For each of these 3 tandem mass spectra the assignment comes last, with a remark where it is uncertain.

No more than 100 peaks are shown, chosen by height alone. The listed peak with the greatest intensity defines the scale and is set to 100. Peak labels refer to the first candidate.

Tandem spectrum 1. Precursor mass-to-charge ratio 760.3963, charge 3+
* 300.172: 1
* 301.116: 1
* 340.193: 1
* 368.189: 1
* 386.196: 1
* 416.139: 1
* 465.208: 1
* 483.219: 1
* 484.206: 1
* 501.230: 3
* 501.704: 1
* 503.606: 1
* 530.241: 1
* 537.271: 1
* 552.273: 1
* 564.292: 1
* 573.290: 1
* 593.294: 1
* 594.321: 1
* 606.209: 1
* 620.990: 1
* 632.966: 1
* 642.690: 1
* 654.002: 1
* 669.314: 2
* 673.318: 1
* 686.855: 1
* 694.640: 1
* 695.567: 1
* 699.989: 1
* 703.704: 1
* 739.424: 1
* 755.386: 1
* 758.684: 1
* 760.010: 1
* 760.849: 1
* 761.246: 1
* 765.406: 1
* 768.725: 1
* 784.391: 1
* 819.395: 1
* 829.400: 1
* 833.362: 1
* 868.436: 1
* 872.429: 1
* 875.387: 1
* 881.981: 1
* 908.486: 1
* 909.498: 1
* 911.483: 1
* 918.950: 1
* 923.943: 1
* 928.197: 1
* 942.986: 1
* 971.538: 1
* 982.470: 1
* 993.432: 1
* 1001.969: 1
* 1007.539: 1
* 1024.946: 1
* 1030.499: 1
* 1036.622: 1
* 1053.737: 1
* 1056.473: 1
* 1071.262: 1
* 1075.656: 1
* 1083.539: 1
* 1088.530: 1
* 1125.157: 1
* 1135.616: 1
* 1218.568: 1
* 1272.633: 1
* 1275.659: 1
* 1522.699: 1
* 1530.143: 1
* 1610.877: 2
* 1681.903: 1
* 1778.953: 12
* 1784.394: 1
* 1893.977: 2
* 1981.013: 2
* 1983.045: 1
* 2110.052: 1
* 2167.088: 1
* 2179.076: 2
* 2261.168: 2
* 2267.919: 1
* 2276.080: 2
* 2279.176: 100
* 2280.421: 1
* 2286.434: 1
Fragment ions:
368.189 → b4-H2O
483.219 → b5-H2O
484.206 → b5-NH3
501.230 → b5
669.314 → b7
908.486 → y6
1083.539 → y18++
1135.616 → y8
1272.633 → b12
1610.877 → y12
1681.903 → y13
1778.953 → y14
1893.977 → y15
1981.013 → y16
2279.176 → p
Hits: {"LGQSDPAPLQHQVDIYQK[+86.0368]R": 0.30}

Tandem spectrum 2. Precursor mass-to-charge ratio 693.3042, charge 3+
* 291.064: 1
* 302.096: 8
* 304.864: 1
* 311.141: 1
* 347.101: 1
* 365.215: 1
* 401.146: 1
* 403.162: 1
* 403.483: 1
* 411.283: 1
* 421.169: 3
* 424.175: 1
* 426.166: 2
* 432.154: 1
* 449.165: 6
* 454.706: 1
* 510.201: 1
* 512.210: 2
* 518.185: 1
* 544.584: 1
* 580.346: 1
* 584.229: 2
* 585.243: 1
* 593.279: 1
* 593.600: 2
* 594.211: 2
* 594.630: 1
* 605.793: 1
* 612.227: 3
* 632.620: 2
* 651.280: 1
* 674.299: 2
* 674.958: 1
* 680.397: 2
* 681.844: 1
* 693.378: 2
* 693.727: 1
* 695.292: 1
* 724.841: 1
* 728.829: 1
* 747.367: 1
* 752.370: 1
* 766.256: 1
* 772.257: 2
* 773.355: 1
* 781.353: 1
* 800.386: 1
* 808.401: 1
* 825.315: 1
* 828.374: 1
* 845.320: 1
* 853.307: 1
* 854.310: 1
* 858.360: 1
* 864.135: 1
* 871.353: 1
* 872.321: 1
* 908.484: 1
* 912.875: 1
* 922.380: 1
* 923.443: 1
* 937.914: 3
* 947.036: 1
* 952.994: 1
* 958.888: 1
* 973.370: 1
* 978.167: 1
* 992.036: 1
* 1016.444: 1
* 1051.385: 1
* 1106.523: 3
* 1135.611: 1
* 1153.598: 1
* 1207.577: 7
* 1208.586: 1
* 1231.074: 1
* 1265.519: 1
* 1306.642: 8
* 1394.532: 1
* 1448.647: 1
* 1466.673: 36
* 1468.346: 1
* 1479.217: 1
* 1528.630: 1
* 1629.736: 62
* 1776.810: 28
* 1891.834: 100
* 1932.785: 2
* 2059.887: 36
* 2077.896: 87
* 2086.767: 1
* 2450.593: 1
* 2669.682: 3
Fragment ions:
302.096 → b3
311.141 → int FY
365.215 → y3
421.169 → a4
426.166 → int DFY
449.165 → b4
594.211 → b5-H2O
612.227 → b5
674.299 → y15+++
680.397 → y5
724.841 → y11-H2O++
772.257 → b6
853.307 → b7-H2O
937.914 → y14-NH3++
1106.523 → y8
1207.577 → y9
1208.586 → y9 iso1
1306.642 → y10
1448.647 → y11-H2O
1466.673 → y11
1629.736 → y12
1776.810 → y13
1891.834 → y14
2077.896 → p
Hits: {"GEDFYC[+57.0215]VTC[+57.0215]HETK[+86.0368]FAK": 0.85}
Modifications: carbamidomethylation on C6, carbamidomethylation on C9 and hydroxyisobutyrylation on K13 | Monoisotopic mass: 2076.8921 Da | Share of listed intensity explained: 79% | From protein: Four and a half LIM domains protein 1 (Fhl1, P97447)

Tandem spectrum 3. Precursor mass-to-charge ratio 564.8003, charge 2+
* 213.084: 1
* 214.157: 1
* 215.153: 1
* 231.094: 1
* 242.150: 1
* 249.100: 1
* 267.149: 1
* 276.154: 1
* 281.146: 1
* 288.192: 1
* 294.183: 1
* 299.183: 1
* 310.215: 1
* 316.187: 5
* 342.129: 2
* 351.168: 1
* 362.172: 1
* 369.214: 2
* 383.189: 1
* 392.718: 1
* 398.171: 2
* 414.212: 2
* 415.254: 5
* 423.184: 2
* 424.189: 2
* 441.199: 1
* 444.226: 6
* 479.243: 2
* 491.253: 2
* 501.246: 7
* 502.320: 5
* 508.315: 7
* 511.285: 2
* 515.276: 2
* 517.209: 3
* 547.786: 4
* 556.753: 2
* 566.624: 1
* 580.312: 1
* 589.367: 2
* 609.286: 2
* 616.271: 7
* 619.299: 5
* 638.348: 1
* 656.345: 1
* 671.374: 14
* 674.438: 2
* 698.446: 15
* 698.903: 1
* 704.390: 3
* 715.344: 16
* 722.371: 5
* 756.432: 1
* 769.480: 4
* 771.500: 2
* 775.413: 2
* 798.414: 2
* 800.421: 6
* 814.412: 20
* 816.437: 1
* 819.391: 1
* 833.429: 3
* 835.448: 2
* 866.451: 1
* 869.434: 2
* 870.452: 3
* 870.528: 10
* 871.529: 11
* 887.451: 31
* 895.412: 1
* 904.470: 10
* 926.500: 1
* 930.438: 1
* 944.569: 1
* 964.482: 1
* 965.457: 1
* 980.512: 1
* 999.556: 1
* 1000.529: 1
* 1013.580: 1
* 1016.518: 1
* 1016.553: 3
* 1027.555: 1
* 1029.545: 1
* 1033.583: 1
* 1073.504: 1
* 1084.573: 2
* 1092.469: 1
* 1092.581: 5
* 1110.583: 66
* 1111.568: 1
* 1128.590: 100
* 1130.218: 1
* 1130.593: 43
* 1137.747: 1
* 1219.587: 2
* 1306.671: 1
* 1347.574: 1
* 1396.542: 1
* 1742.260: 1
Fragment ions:
214.157 → a2
242.150 → b2
294.183 → y2
441.199 → b4-NH3
444.226 → y6++
508.315 → y3
671.374 → y4
800.421 → y5
869.434 → y6-H2O
887.451 → y6
964.482 → b7-H2O
965.457 → b7-NH3
1000.529 → y7
1128.590 → p
Hits: {"QISEYK[+86.0368]FK": 0.35}

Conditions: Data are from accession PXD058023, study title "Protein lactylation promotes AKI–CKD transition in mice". The sample originates from Mus musculus. The enzyme used for digestion was trypsin. Data were collected on timsTOF Pro. Fragment peaks have been charge-reduced to 1+ wherever their charge could be determined.